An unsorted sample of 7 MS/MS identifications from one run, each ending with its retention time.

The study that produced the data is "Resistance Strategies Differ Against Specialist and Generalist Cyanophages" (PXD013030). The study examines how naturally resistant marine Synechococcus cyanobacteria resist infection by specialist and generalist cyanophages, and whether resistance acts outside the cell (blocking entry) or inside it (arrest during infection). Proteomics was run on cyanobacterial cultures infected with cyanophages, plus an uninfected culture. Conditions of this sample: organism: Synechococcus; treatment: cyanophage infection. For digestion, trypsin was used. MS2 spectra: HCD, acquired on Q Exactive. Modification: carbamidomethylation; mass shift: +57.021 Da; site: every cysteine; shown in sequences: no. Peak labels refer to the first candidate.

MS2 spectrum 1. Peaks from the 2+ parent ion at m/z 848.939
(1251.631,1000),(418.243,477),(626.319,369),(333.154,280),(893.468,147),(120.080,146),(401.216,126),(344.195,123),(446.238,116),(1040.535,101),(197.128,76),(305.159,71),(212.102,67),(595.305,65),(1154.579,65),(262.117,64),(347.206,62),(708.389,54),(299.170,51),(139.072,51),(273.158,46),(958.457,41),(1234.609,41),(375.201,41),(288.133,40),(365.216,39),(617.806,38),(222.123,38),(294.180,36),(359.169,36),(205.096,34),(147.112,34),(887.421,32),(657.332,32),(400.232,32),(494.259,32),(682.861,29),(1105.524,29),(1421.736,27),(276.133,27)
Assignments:
| m/z | ion |
|---|---|
| 147.112 | y1 |
| 294.180 | y2 |
| 365.216 | y3 |
| 494.259 | y4 |
| 595.305 | y5 |
| 708.389 | y6 |
| 893.468 | y8 |
| 1040.535 | y9 |
| 1154.579 | y10 |
| 1251.631 | y11 |
| 626.319 | y11(2+) |
| 682.861 | y12(2+) |
| 1421.736 | y13 |
| 276.133 | b3 |
| 333.154 | b4 |
| 446.238 | b5 |
| 657.332 | b7 |
| 347.206 | y3-18 |
| 1234.609 | y11-17 |
| 617.806 | y11-17(2+) |
| 305.159 | a4 |
| 418.243 | a5 |
| 205.096 | internal GF |
| 212.102 | internal PN |
| 262.117 | internal NF |
| 299.170 | internal GQL |
| 359.169 | internal PNF |
| 375.201 | internal GFGL |
| 120.080 | F immonium |
Call: AGFGLPNFGQLTEAFK
Confidence: confident
RT: 228.8 min

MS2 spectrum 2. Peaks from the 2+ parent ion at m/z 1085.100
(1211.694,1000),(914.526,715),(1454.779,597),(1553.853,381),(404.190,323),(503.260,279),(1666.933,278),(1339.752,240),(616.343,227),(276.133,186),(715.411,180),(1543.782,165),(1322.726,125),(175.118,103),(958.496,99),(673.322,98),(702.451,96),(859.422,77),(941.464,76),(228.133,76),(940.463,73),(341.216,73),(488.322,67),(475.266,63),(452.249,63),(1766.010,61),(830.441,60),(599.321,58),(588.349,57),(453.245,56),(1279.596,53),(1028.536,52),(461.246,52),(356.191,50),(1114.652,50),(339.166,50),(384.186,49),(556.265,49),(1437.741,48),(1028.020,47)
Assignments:
| m/z | ion |
|---|---|
| 175.118 | y1 |
| 488.322 | y4 |
| 702.451 | y6 |
| 914.526 | y8 |
| 1114.652 | y10 |
| 1211.694 | y11 |
| 1339.752 | y12 |
| 1454.779 | y13 |
| 1553.853 | y14 |
| 1666.933 | y15 |
| 1766.010 | y16 |
| 276.133 | b2 |
| 404.190 | b3 |
| 503.260 | b4 |
| 616.343 | b5 |
| 715.411 | b6 |
| 830.441 | b7 |
| 958.496 | b8 |
| 1322.726 | y12-17 |
| 1437.741 | y13-17 |
| 599.321 | b5-17 |
| 941.464 | b8-17 |
| 475.266 | a4 |
| 588.349 | a5 |
| 228.133 | internal QV |
| 341.216 | internal QVL |
| 356.191 | internal QQV |
Call: FQQVLVDQPTVPDTISILR
Confidence: confident
RT: 204.4 min

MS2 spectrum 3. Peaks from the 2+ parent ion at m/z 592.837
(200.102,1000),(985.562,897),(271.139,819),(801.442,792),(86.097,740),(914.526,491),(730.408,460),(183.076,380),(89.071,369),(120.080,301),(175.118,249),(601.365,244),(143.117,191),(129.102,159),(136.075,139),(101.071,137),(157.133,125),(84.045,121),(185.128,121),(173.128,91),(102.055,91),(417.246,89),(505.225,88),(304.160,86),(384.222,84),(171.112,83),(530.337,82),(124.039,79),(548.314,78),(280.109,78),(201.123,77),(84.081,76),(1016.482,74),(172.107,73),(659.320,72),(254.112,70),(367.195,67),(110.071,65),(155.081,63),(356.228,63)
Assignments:
| m/z | ion |
|---|---|
| 175.118 | y1 |
| 304.160 | y2 |
| 417.246 | y3 |
| 601.365 | y5 |
| 730.408 | y6 |
| 801.442 | y7 |
| 914.526 | y8 |
| 985.562 | y9 |
| 200.102 | b2 |
| 271.139 | b3 |
| 384.222 | b4 |
| 548.314 | y10-18(2+) |
| 183.076 | b2-17 |
| 254.112 | b3-17 |
| 367.195 | b4-17 |
| 172.107 | a2 |
| 356.228 | a4 |
| 157.133 | internal AL-28 |
| 185.128 | internal AL |
| 84.045 | E-18 immonium |
| 86.097 | L/I immonium |
| 101.071 | Q immonium |
| 102.055 | E immonium |
Call: AQALAEALLER
Confidence: confident
RT: 166.7 min

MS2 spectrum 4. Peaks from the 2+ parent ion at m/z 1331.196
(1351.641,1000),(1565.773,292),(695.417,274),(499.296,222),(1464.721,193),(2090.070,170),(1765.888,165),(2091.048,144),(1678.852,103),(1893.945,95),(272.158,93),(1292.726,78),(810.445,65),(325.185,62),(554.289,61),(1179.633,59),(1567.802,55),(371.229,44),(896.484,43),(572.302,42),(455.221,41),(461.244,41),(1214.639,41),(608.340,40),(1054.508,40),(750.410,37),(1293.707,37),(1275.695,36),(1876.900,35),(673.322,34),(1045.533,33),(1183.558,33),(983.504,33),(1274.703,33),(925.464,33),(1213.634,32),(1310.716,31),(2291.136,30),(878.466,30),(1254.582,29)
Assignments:
| m/z | ion |
|---|---|
| 499.296 | y4 |
| 695.417 | y6 |
| 810.445 | y7 |
| 925.464 | y8 |
| 1054.508 | y9 |
| 1183.558 | y10 |
| 1254.582 | y11 |
| 1351.641 | y12 |
| 1464.721 | y13 |
| 1565.773 | y14 |
| 1678.852 | y15 |
| 1765.888 | y16 |
| 1893.945 | y17 |
| 2090.070 | y19 |
| 1045.533 | y19(2+) |
| 2291.136 | y21 |
| 272.158 | b3 |
| 371.229 | b4 |
| 572.302 | b6 |
| 896.484 | b9 |
| 983.504 | b10 |
| 1310.716 | b13 |
| 1876.900 | y17-17 |
| 554.289 | b6-18 |
| 750.410 | b8-18 |
| 878.466 | b9-18 |
| 1179.633 | b12-18 |
| 1292.726 | b13-18 |
| 1293.707 | b13-17 |
| 325.185 | internal PVQ |
Call: SIAVSNPVQSLTLPAEEDDPVPNLR
Confidence: probable
RT: 203.3 min

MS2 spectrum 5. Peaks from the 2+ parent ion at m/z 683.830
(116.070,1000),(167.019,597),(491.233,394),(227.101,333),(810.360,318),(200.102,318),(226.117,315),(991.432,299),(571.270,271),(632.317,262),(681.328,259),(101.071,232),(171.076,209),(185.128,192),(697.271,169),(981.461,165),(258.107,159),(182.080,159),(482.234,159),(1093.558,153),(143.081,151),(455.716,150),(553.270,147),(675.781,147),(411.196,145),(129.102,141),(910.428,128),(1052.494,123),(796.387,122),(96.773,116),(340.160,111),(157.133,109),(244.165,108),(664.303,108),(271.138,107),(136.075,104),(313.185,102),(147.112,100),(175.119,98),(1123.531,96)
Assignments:
| m/z | ion |
|---|---|
| 116.070 | y1 |
| 185.128 | b2 |
| 571.270 | b5 |
| 796.387 | b7 |
| 910.428 | b8 |
| 981.461 | b9 |
| 1052.494 | b10 |
| 1123.531 | b11 |
| 226.117 | y2-18 |
| 227.101 | y2-17 |
| 157.133 | a2 |
| 271.138 | internal AAQ |
| 340.160 | internal PQN |
| 411.196 | internal PQNA |
| 482.234 | internal PQNAA |
| 553.270 | internal PQNAAA |
| 101.071 | Q immonium |
Call: ALEQEPQNAAAQP
Confidence: confident
RT: 91.3 min

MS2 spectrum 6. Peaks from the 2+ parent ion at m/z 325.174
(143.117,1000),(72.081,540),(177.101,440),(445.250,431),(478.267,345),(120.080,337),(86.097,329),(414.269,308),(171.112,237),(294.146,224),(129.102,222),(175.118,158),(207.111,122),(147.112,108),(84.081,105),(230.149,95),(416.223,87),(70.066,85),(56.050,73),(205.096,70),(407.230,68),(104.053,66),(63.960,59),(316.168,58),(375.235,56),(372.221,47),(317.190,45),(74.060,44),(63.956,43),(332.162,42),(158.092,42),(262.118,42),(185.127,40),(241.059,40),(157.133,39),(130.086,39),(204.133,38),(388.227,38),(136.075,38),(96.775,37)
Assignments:
| m/z | ion |
|---|---|
| 175.118 | y1 |
| 317.190 | y3 |
| 388.227 | y4 |
| 445.250 | y5 |
| 205.096 | b2 |
| 262.118 | b3 |
| 158.092 | y1-17 |
| 177.101 | a2 |
| 316.168 | precursor-18(2+) |
| 120.080 | F immonium |
Call: GFGAAAR
Confidence: confident
RT: 58.2 min

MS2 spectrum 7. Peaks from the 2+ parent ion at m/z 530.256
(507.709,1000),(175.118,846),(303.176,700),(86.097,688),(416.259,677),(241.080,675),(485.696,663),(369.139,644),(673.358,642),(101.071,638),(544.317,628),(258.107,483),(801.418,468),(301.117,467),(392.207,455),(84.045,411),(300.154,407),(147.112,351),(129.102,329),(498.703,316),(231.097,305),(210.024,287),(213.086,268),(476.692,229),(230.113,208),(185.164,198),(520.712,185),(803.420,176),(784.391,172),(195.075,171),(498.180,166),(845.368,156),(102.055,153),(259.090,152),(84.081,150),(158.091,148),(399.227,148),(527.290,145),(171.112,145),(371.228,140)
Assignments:
| m/z | ion |
|---|---|
| 175.118 | y1 |
| 303.176 | y2 |
| 416.259 | y3 |
| 544.317 | y4 |
| 673.358 | y5 |
| 801.418 | y6 |
| 259.090 | b2 |
| 158.091 | y1-17 |
| 527.290 | y4-17 |
| 784.391 | y6-17 |
| 392.207 | y6-18(2+) |
| 241.080 | b2-18 |
| 369.139 | b3-18 |
| 498.180 | b4-18 |
| 102.055 | a1 |
| 231.097 | a2 |
| 230.113 | internal EQ-28 |
| 258.107 | internal EQ |
| 84.045 | E-18 immonium |
| 86.097 | L/I immonium |
| 101.071 | Q immonium |
Call: EEQEQLQR
Confidence: confident
RT: 56.2 min